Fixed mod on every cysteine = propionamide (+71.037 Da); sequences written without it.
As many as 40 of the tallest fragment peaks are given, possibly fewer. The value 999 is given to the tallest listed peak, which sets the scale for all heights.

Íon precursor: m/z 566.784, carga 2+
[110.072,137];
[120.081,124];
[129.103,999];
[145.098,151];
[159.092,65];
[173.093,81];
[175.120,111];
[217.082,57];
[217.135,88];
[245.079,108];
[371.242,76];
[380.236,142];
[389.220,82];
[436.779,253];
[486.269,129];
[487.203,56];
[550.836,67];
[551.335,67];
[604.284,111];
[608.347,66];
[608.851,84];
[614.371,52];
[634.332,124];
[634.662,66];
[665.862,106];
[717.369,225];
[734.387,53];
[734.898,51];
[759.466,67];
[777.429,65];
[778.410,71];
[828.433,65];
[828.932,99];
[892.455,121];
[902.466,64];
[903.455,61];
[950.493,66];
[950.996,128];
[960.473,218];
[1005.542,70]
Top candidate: TAGWLENWR (0.99)
Formula: C52H73N15O14
Monoisotopic mass: 1131.5461 Da
Matched intensity: 21%
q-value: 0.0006
Measured neutral mass: 1131.553 Da
Termini: one end was not made by the enzyme
Order not shown by the fragments: T1-A2, E6-W8
Ion assignments: 145.098 is a2, 159.092 is imm. W, 173.093 is b2, 175.120 is y1, 604.284 is y4, 717.369 is y5, 903.455 is y6, 960.473 is y7

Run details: The specimen is from Desulfofundulus sp. TPOSR. Digestion was done with trypsin. The mass spectrometer used was Orbitrap Exploris 480, with HCD as the fragmentation method.